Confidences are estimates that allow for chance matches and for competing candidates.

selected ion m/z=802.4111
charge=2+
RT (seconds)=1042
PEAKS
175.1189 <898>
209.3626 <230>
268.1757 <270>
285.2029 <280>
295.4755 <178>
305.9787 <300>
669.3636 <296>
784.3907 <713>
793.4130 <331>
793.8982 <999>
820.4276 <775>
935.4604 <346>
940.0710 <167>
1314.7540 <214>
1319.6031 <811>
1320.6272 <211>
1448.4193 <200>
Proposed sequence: KRPATDDSSTQNKR
Reliability: 90%
Formula: C63H110N24O25
Mass error: +0.2 ppm
Matched intensity: 79%
Bond coverage: 4 of 13
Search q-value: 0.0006
From protein: Cyclin-dependent kinase inhibitor 1B (CDKN1B, P46527)
Measured neutral mass: 1602.808 Da
Order not fixed by the main ion series: K1-R2, P3-D6, S8-K13
Peak annotations: p-NH3^2 at 793.8982 | y1 at 175.1189 | y12 at 1319.6031 | y7 at 820.4276 | b7 at 784.3907 | y8 at 935.4604 | p-H2O^2 at 793.4130 | b6 at 669.3636 | b2 at 285.2029 | b2-NH3 at 268.1757

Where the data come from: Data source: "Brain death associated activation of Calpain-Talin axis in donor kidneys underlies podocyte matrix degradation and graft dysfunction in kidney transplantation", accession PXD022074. The sample analysed here came from Homo sapiens. Conditions of this sample: run type: fraction series; material: kidney cortex biopsy, pooled; fraction: gel slice 18. Peptides were generated by digestion with trypsin. These spectra were measured on Q Exactive HF.